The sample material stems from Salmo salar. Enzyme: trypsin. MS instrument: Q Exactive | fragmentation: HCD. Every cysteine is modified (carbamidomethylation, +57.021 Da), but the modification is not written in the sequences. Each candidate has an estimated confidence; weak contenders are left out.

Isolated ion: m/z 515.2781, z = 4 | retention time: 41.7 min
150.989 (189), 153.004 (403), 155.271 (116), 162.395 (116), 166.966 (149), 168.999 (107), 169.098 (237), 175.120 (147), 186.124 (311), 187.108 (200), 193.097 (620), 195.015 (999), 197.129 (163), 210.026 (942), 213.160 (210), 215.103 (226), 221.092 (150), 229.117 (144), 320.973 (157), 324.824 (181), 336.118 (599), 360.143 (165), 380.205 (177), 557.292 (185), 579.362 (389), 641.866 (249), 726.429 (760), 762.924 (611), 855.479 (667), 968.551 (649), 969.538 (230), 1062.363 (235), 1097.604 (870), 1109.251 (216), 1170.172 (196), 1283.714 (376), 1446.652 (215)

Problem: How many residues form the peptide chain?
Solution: Residues: 17.

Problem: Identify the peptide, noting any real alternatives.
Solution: VDGYVLEGKELEFYLRK, 99%

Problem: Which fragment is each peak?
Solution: 187.108 (a2); 215.103 (b2); 336.118 (int DGY); 579.362 (y4); 641.866 (y10²⁺); 726.429 (y5); 762.924 (y12²⁺); 855.479 (y6); 968.551 (y7); 1097.604 (y8)